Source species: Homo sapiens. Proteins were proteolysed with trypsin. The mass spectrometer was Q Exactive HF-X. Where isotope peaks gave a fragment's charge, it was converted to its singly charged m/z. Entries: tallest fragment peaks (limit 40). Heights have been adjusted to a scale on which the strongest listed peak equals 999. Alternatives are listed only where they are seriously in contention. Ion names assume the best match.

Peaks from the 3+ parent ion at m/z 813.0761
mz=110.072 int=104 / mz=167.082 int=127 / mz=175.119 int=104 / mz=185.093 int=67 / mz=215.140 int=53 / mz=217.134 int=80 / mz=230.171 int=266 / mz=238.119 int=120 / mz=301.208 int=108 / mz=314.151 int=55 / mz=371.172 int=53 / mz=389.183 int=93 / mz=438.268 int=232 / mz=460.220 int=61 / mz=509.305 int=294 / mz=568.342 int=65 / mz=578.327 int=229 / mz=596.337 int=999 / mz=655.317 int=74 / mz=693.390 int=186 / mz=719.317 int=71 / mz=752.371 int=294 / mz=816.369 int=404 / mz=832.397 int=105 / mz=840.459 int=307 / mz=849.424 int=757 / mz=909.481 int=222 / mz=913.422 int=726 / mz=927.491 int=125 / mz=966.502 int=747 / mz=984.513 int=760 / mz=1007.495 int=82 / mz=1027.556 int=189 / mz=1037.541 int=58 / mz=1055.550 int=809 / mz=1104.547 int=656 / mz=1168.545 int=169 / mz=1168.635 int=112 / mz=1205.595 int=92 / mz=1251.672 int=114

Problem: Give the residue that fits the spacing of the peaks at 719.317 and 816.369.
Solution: Delta = 97.052; match: proline (P) (residue mass 97.053).

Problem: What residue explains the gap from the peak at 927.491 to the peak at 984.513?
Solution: The residue matching the gap of 57.022 is glycine (G), residue mass 57.021.

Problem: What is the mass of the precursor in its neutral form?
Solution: 2436.206 Da, the result of (m/z minus 1.00728) times 3.

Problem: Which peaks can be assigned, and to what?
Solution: y1 = 175.119, y6 = 719.317, y7 = 816.369, y8 = 913.422, y11 = 1168.545, b1 = 301.208, b2 = 438.268, b3 = 509.305, b4 = 596.337, b5 = 693.390, b6 = 840.459, b7 = 927.491, b8 = 984.513, b9 = 1055.550, b10 = 1168.635, y6-CH4SO = 655.317, y7-CH4SO = 752.371, y8-CH4SO = 849.424, y10-CH4SO = 1007.495, y11-CH4SO = 1104.547, y12-CH4SO = 1205.595, b4-H2O = 578.327, b7-H2O = 909.481, b8-H2O = 966.502, b9-H2O = 1037.541, b11-H2O = 1251.672, a4 = 568.342, a9 = 1027.556, int. SP-H2O = 167.082, int. SP = 185.093, int. LT = 215.140, int. PFSG = 389.183, int. PFSGA = 460.220, imm H = 110.072, tag ion = 230.171

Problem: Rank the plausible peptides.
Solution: {"[TMT6plex]-AHASPFSGALTPSAPPGPEM[Oxidation]NR": "confident"}

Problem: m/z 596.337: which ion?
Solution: mz=596.337; ion=b4; description=the first 4 residues (AHAS), charge 1+

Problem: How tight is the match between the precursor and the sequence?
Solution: The m/z should be 813.0759 in theory, so the error is +0.2 ppm.

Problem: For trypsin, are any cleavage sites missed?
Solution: Missed cleavages: none.